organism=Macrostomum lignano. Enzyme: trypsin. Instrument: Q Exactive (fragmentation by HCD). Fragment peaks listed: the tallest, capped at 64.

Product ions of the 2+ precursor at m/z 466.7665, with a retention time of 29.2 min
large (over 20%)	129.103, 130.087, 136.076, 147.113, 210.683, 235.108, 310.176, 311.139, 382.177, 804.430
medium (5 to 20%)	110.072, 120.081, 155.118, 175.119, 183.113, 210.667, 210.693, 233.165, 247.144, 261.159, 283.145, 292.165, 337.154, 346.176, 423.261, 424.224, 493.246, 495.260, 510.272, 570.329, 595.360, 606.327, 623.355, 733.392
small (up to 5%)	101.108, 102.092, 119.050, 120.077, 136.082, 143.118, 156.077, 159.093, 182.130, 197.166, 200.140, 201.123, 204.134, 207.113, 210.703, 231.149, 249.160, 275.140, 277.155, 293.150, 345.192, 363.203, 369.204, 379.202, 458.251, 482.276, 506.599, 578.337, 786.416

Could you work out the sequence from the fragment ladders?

Converting the precursor at m/z 466.7665 (2+) to neutral mass gives 931.518 Da.

y ions read from the C-terminal end; the starting point is water plus a proton (19.018):
y1 147.113: +128.095 = K
y2 310.176: +163.063 = Y
y3 423.261: +113.085 = L/I
y4 570.329: +147.068 = F
y5 733.392: +163.063 = Y
y6 804.430: +71.038 = A
MH+ minus the last y ion: 128.10 = K

b series read N-terminus first; origin at a proton (1.007):
b2 200.140: +199.133 = a mass that would fit A + K
b3 363.203: +163.063 = Y
b4 510.272: +147.069 = F
b5 623.355: +113.083 = L/I
b6 786.416: +163.061 = Y
Step from the final b ion to the whole peptide (MH+ - H2O): 128.10 = K

The match is KAYFIYK (calculated mass 931.517 Da). Caveat: nothing in these steps tells L from I.

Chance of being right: 99%
Annotation: 101.108 is a1 | 120.081 is immonium F | 129.103 is y1-H2O | 130.087 is y1-NH3 | 136.076 is immonium Y | 147.113 is y1 | 182.130 is b2-H2O | 183.113 is b2-NH3 | 200.140 is b2 | 207.113 is int AY-CO | 233.165 is int FI-CO | 235.108 is int AY | 261.159 is int FI | 277.155 is y4-NH3^2+ | 283.145 is int YF-CO | 292.165 is y2-H2O | 293.150 is y2-NH3 | 310.176 is y2 | 311.139 is int YF | 345.192 is b3-H2O | 346.176 is b3-NH3 | 363.203 is b3 | 382.177 is int AYF | 423.261 is y3 | 424.224 is int YFI | 458.251 is p-NH3^2+ | 482.276 is a4 | 493.246 is b4-NH3 | 495.260 is int AYFI | 510.272 is b4 | 570.329 is y4 | 595.360 is a5 | 606.327 is b5-NH3 | 623.355 is b5 | 733.392 is y5 | 786.416 is b6 | 804.430 is y6